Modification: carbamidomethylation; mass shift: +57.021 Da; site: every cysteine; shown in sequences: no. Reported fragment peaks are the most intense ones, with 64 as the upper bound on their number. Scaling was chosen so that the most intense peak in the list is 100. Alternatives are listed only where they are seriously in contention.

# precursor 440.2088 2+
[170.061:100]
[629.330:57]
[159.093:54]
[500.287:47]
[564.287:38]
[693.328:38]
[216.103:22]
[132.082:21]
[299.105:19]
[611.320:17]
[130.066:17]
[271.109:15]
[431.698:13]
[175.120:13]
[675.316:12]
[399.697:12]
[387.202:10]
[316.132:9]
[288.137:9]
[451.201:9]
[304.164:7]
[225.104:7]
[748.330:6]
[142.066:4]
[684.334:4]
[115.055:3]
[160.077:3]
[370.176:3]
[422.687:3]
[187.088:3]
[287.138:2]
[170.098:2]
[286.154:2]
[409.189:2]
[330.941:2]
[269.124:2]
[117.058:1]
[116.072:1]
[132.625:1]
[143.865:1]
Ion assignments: y1 +R (175.120) | y2 +E (304.164) | y3 +M(+15.99) (451.201) | y4 +L (564.287) | y5 +E (693.328) | b2 +WE (316.132) | y2-H2O (286.154) | y2-NH3 (287.138) | y3-CH4SO (387.202) | y4-CH4SO (500.287) | y5-CH4SO (629.330) | y5-H2O (675.316) | a2 (288.137) | precursor-NH3(2+) (431.698) | imm(W) (159.093)
Match: WELM(+15.99)ER
Certainty: 0.99
Modifications: oxidation on M4 | Formula: C38H58N10O12S | Calculated monoisotopic mass: 878.3956 Da | Precursor mass error: +8.4 ppm | Intensity explained: 54% | Bond coverage: 5 of 5 | Protein's organism: Homo sapiens

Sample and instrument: Organism(s): Homo sapiens. Proteolysis: trypsin. These are HCD spectra.